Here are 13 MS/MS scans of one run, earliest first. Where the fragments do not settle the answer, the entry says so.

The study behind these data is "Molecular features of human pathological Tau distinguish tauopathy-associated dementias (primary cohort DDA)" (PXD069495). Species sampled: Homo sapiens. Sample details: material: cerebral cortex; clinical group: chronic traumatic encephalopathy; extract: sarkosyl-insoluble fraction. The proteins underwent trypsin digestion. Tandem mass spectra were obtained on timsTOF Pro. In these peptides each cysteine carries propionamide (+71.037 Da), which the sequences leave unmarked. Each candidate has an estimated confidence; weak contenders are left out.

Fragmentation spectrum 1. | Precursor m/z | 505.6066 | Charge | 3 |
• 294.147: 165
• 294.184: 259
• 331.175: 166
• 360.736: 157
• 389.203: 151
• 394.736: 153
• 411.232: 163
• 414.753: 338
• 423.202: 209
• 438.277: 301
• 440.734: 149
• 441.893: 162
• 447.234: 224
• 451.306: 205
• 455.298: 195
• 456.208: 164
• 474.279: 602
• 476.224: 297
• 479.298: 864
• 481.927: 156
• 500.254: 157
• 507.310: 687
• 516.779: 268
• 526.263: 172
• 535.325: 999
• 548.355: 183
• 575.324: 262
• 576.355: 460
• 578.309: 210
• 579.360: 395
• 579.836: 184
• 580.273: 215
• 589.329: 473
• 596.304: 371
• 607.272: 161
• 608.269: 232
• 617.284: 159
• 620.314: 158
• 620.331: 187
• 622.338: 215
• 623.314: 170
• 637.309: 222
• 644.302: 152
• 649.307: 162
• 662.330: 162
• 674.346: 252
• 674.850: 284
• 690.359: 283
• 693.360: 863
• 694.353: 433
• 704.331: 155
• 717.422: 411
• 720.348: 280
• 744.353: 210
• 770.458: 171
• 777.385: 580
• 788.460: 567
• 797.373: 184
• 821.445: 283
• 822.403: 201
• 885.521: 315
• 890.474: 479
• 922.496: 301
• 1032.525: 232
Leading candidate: APSTHVTKPSFSQK 90%
Ion assignments:
411.232,y(7)++
476.224,b(5)-H2O
481.927,y(13)+++
596.304,y(5)
693.360,y(6)
694.353,b(7)
821.445,y(7)
922.496,y(8)

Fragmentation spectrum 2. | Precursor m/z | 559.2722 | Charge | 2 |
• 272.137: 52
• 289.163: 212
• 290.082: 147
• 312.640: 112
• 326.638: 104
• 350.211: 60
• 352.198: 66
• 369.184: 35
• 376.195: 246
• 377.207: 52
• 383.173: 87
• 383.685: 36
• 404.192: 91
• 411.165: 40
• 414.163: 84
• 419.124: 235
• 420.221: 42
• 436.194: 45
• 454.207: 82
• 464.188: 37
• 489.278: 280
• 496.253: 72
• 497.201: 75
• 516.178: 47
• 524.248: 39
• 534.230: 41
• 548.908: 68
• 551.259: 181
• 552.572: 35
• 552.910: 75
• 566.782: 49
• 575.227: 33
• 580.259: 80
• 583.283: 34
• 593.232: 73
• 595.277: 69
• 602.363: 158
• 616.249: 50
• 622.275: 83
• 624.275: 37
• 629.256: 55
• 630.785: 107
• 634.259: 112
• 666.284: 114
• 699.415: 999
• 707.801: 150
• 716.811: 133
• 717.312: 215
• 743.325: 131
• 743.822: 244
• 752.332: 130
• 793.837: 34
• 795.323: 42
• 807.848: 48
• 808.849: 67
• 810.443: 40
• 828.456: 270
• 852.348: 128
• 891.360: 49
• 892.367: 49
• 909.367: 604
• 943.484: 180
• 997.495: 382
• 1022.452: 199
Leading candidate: CDEPILSNR 99%
Ion assignments:
272.137,y(2)-NH3
289.163,y(2)
290.082,b(2)
350.211,y(6)++
376.195,y(3)
419.124,b(3)
489.278,y(4)
516.178,b(4)
602.363,y(5)
629.256,b(5)
699.415,y(6)
810.443,y(7)-H2O
828.456,y(7)
943.484,y(8)

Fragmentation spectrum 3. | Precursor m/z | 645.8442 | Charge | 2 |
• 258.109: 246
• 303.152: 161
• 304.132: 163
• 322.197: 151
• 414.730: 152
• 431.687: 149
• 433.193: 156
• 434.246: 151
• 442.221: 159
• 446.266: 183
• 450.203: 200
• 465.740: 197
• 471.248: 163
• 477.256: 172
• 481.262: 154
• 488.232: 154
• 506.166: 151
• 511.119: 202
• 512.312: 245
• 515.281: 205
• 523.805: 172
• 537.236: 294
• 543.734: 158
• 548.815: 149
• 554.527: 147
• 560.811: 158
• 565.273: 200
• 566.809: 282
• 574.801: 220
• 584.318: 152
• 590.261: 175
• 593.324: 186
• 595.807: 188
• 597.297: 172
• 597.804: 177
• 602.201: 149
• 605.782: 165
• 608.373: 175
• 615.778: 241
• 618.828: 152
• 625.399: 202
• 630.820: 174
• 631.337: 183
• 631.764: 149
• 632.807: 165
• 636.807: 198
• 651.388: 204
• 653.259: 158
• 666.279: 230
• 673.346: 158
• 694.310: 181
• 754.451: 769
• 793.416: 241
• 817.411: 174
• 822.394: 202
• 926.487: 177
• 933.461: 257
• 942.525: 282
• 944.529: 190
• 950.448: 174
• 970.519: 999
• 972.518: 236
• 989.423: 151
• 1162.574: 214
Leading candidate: RIEILESECK 98%
Ion assignments:
304.132,y(2)-NH3
450.203,y(3)
477.256,b(8)-NH3++
512.312,b(4)
537.236,y(4)
608.373,b(5)-NH3
625.399,b(5)
666.279,y(5)
754.451,b(6)
942.525,a(8)
970.519,b(8)

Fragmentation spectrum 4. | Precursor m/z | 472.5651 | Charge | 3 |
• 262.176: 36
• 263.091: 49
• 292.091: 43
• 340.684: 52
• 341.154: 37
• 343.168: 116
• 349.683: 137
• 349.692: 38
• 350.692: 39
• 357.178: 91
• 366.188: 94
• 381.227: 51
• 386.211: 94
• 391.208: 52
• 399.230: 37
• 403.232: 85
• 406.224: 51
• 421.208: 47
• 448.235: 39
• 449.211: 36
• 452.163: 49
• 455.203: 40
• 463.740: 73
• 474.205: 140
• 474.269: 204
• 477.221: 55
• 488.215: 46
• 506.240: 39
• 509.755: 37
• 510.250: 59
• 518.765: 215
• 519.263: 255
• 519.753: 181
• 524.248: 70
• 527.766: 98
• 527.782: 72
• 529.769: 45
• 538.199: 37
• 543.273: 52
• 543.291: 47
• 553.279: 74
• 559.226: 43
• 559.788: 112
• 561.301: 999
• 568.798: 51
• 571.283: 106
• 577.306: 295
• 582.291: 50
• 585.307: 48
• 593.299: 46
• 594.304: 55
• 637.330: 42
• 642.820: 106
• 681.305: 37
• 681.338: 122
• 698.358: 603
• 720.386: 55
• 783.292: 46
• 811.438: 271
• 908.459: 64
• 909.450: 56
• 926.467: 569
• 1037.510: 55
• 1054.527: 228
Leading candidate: MMVQDLHSALDR 99%
Ion assignments:
263.091,b(2)
340.684,y(6)-H2O++
349.683,y(6)++
357.178,int. QDL
386.211,y(3)-NH3
403.232,y(3)
406.224,y(7)++
463.740,y(8)++
474.205,int. MVQD
474.269,y(4)
518.765,y(9)-H2O++
519.263,y(9)-NH3++
527.766,y(9)++
543.291,y(5)-H2O
561.301,y(5)
568.798,y(10)-NH3++
577.306,y(10)++
642.820,y(11)++
681.338,y(6)-NH3
698.358,y(6)
811.438,y(7)
908.459,y(8)-H2O
909.450,y(8)-NH3
926.467,y(8)
1037.510,y(9)-NH3
1054.527,y(9)

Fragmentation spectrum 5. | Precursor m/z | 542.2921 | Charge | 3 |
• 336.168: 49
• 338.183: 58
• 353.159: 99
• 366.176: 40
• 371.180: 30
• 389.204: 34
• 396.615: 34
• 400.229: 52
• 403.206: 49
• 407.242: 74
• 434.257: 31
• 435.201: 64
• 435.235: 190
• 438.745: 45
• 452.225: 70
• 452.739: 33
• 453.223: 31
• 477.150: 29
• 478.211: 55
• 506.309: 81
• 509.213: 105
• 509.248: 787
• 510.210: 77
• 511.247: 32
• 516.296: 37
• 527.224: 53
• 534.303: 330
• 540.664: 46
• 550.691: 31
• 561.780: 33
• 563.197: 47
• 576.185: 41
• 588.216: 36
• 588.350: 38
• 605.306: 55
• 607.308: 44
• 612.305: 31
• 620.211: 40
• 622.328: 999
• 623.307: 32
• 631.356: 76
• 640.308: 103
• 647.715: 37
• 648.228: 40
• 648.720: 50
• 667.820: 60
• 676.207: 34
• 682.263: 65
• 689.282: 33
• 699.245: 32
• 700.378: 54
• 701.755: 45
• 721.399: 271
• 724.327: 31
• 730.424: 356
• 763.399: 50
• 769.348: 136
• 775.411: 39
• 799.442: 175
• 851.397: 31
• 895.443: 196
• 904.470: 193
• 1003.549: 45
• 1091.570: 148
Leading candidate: VPTHVPVCVLGNYR 99%
Ion assignments:
336.168,int. PTH
338.183,y(2)
407.242,a(4)
435.201,y(3)-NH3
435.235,b(4)
452.225,y(3)
452.739,b(8)++
506.309,a(5)
509.248,y(4)
516.296,b(5)-H2O
534.303,b(5)
605.306,y(5)-NH3
622.328,y(5)
631.356,b(6)
721.399,y(6)
730.424,b(7)
763.399,y(13)++
895.443,y(7)
904.470,b(8)
1003.549,b(9)
1091.570,y(9)

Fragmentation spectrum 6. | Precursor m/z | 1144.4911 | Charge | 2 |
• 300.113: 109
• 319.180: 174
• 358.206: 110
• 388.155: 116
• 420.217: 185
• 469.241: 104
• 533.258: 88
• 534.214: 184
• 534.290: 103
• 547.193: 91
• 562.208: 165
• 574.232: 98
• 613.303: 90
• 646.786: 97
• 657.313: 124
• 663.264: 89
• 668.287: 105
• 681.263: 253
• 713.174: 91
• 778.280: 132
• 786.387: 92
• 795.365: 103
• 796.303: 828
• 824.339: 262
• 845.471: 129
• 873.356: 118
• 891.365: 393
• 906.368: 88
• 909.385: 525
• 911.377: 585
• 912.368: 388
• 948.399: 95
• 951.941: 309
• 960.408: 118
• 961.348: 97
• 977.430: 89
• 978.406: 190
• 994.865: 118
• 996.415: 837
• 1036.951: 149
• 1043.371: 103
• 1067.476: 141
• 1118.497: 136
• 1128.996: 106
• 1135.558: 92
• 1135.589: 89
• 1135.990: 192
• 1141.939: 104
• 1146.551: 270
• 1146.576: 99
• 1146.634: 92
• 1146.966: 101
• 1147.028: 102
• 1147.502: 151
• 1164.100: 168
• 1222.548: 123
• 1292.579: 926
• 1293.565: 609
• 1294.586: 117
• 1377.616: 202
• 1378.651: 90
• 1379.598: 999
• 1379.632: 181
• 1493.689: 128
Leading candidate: DTTSFEDISPQGVSDDSSTGSR 90%
Ion assignments:
300.113,b(3)-H2O
420.217,y(4)
469.241,int. PQGVS
534.214,b(5)-H2O
646.786,y(13)++
663.264,b(6)-H2O
681.263,b(6)
778.280,b(7)-H2O
795.365,y(16)-H2O++
796.303,b(7)
824.339,y(8)
891.365,b(8)-H2O
909.385,b(8)
911.377,y(9)
977.430,y(19)-NH3++
978.406,b(9)-H2O
996.415,b(9)
1067.476,y(11)
1135.990,parent-NH3++
1292.579,y(13)
1377.616,b(13)
1379.598,y(14)

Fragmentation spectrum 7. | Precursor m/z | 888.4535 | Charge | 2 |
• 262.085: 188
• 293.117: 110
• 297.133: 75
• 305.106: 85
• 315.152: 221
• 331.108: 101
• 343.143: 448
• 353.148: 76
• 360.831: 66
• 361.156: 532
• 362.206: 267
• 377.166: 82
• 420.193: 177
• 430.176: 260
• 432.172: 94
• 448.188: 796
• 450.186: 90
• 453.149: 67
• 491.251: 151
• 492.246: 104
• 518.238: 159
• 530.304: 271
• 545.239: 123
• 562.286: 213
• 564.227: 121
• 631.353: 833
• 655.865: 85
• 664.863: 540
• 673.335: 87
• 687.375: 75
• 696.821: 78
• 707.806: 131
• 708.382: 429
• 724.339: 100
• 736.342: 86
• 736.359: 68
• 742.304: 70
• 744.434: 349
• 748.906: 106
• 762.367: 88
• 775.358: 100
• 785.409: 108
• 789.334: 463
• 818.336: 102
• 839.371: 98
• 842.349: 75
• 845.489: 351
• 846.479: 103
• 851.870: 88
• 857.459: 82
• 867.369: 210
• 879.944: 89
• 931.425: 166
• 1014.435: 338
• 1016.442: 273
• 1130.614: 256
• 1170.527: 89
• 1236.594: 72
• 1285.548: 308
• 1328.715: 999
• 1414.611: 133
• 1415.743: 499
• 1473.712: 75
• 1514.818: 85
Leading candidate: CSVSPTGDLTITNIQR 99%
Ion assignments:
262.085,b(2)
343.143,b(3)-H2O
361.156,b(3)
420.193,a(4)
430.176,b(4)-H2O
448.188,b(4)
530.304,y(4)
545.239,b(5)
631.353,y(5)
655.865,y(12)-H2O++
664.863,y(12)++
708.382,y(13)++
744.434,y(6)
748.906,y(14)-H2O++
818.336,b(8)
845.489,y(7)
879.944,parent-NH3++
931.425,b(9)
1130.614,y(10)
1328.715,y(12)
1415.743,y(13)
1473.712,b(14)
1514.818,y(14)
Probable co-eluting peptide: VVYENGVFMCAEGTGK, 2+, precursor 887.91. Ions: b(3) 362.206, b(4) 491.251, y(6) 562.286, y(8) 867.369, y(9) 1014.435, y(11) 1170.527

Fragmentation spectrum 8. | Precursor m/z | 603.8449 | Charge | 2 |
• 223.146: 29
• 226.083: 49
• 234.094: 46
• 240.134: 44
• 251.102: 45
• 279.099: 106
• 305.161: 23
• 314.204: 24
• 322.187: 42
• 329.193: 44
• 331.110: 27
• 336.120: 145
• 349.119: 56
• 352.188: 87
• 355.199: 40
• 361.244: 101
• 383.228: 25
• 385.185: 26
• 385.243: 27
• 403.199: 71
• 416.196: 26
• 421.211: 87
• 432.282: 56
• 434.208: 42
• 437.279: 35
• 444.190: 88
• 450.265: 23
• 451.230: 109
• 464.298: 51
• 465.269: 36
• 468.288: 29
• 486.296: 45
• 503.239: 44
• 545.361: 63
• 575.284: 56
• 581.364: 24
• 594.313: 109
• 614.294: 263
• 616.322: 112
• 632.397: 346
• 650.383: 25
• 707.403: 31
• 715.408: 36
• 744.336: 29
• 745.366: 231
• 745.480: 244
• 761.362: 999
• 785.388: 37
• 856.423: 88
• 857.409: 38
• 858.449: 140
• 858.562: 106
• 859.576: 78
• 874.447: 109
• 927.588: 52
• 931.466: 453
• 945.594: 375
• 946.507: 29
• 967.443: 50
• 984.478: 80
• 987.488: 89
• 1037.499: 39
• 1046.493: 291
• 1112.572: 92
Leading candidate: SCSLLSLATIK 99%
Ion assignments:
234.094,a(2)
314.204,int. SLL
331.110,b(3)-H2O
349.119,b(3)
361.244,y(3)
385.243,int. LSLA
432.282,y(4)
444.190,b(4)-H2O
464.298,y(9)-H2O++
545.361,y(5)
575.284,b(5)
632.397,y(6)
745.480,y(7)
858.562,y(8)
927.588,y(9)-H2O
945.594,y(9)

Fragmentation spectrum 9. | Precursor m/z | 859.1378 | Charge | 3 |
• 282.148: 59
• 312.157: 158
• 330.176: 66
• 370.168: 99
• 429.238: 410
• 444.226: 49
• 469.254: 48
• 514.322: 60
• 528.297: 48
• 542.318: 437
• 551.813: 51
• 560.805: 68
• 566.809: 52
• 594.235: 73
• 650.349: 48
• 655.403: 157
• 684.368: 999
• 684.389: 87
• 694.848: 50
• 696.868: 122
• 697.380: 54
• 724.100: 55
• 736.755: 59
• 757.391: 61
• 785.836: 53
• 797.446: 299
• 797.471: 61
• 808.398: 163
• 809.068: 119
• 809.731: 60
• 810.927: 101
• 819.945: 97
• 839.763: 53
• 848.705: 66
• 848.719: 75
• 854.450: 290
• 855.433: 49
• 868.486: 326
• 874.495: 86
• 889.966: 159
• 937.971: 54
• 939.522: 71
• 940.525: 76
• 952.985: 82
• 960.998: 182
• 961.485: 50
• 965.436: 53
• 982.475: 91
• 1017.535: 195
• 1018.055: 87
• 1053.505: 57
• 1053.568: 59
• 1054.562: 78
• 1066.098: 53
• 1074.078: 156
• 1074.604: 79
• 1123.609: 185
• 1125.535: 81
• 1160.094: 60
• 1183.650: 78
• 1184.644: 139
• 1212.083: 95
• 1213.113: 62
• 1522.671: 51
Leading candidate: DTIVLLCKPEPELNAAIPSANPAK 90%
Ion assignments:
312.157,b(3)-H2O
429.238,b(4)
514.322,a(5)
542.318,b(5)
655.403,b(6)
684.368,y(7)
696.868,y(14)++
797.446,y(8)
854.450,b(15)++
868.486,y(9)
889.966,b(16)++
939.522,y(10)
940.525,b(8)-NH3
960.998,y(18)++
1017.535,y(19)++
1053.568,y(11)
1074.078,b(20)++
1123.609,y(21)++
1183.650,b(10)

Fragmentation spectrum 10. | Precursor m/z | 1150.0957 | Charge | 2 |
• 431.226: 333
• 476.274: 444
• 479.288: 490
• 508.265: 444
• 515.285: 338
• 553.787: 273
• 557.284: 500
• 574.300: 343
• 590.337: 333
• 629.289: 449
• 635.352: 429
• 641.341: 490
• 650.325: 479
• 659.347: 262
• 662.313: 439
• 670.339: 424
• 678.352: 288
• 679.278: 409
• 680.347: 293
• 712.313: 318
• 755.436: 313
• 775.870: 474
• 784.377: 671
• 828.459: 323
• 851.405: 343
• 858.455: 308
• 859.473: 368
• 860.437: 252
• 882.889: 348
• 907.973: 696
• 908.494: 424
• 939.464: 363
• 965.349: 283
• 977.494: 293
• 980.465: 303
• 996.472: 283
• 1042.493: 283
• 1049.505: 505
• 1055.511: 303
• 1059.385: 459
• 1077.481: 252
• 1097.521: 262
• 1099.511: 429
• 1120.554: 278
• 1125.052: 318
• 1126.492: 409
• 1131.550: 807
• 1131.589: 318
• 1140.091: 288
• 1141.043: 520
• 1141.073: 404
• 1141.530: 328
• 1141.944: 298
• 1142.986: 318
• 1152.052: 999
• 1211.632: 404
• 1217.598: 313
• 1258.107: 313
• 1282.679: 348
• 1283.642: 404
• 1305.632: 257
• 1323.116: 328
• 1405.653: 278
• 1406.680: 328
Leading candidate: LDSGLGPGSPLSSISAPISTDATR 60%
Ion assignments:
784.377,b(9)
860.437,y(8)
1131.589,y(11)
1141.073,parent-H2O++

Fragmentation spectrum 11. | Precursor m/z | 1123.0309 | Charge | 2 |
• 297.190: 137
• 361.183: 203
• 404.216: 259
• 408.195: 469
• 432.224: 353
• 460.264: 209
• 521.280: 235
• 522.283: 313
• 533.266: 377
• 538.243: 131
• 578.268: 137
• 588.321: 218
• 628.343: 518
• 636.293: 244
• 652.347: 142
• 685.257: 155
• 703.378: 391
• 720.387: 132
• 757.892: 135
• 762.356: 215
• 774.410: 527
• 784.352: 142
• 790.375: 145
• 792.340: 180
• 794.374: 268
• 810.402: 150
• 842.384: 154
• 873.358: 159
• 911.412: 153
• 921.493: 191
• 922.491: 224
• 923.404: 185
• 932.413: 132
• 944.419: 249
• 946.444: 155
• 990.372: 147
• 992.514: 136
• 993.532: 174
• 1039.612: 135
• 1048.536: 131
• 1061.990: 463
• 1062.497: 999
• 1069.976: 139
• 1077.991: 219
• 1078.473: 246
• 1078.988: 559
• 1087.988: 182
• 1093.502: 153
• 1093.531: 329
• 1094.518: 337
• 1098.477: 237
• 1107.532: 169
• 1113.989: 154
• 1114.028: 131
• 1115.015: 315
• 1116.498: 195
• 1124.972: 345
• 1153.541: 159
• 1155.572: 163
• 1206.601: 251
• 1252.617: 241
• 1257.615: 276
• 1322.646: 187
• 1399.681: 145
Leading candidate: LMYICTDQLGLEQDFEQK 90%
Ion assignments:
404.216,y(3)
408.195,b(3)
521.280,b(4)
533.266,y(4)-H2O
794.374,y(6)
911.412,b(7)
923.404,y(7)
1093.502,y(9)
1114.028,parent-H2O++
1206.601,y(10)
1322.646,b(11)

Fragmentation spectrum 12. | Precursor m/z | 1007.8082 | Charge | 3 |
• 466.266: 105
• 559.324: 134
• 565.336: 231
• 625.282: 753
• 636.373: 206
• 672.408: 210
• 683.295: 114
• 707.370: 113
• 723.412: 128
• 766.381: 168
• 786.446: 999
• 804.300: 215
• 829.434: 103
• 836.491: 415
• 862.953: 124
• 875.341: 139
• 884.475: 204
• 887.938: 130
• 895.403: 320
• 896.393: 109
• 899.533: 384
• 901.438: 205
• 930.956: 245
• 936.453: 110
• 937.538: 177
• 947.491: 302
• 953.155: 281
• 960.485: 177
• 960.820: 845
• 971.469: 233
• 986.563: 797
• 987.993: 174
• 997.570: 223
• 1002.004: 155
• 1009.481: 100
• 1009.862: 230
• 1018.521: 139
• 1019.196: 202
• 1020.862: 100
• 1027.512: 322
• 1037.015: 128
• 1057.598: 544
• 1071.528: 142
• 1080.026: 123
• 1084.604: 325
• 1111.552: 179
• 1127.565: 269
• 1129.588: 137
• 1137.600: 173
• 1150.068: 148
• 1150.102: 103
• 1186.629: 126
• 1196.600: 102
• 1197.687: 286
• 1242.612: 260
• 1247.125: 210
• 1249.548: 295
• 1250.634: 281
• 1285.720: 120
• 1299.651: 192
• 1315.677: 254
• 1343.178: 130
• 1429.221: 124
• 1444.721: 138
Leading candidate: LLVGAADGYLYMYNLDPQEGGECALM(+15.99)K 60%
Ion assignments:
625.282,y(11)++
895.403,y(8)
1249.548,y(11)

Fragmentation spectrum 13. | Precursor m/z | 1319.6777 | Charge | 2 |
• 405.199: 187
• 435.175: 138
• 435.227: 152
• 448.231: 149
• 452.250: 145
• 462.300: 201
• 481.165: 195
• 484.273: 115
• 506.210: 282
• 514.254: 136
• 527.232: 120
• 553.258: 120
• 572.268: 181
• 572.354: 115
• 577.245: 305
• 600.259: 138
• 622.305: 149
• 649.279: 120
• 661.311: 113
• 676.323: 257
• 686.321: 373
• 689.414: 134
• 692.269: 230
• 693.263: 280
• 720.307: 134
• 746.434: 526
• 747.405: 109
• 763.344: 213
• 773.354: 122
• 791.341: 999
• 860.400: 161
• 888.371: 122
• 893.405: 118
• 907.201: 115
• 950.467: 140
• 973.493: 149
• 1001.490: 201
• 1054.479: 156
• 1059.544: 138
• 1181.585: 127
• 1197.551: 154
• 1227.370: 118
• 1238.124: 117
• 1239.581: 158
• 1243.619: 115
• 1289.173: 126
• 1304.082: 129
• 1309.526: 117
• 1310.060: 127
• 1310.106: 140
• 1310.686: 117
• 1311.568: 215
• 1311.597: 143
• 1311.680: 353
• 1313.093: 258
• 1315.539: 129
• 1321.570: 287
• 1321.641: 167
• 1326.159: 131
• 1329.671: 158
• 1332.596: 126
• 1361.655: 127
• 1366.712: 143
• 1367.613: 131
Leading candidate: M(+15.99)CLAADVPLIESGTAGYLGQVTTIK 90%
Ion assignments:
435.175,b(3)
462.300,y(4)
506.210,b(4)
577.245,b(5)
689.414,y(6)
692.269,b(6)
746.434,y(7)
763.344,a(7)
791.341,b(7)
1001.490,b(9)
1243.619,b(11)
1310.686,parent-H2O++